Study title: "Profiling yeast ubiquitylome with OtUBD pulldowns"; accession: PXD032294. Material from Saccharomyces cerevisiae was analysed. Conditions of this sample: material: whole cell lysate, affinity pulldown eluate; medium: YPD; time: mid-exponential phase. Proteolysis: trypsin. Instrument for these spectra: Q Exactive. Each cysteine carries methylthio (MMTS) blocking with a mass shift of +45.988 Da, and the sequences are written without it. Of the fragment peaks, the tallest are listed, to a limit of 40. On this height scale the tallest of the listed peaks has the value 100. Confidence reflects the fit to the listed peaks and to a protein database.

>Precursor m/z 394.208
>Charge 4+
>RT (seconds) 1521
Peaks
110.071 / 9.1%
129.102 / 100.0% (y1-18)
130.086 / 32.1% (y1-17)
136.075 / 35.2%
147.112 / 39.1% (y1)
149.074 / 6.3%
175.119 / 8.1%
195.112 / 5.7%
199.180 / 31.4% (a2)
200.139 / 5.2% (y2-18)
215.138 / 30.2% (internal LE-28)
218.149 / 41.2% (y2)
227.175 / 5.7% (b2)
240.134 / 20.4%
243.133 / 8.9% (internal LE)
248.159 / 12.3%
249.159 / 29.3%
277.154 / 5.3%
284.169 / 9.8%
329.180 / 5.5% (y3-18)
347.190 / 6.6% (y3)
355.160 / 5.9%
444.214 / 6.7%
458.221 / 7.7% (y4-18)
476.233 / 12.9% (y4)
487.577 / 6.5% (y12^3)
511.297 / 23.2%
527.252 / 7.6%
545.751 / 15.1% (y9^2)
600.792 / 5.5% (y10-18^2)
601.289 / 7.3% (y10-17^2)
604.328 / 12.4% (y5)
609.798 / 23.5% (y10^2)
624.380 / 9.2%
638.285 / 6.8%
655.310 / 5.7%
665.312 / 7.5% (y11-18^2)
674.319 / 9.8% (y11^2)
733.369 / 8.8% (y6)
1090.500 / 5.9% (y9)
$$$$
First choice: LLEKDNQEKEEAK
Match probability: 0.99
Elemental formula: C66H112N18O26
Calculated mass: 1572.7995 Da
Intensity explained: 67%
Cleavages seen: 10 of 12
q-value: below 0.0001
Measured neutral mass: 1572.803 Da
Residues whose order the peaks leave open: D5-Q7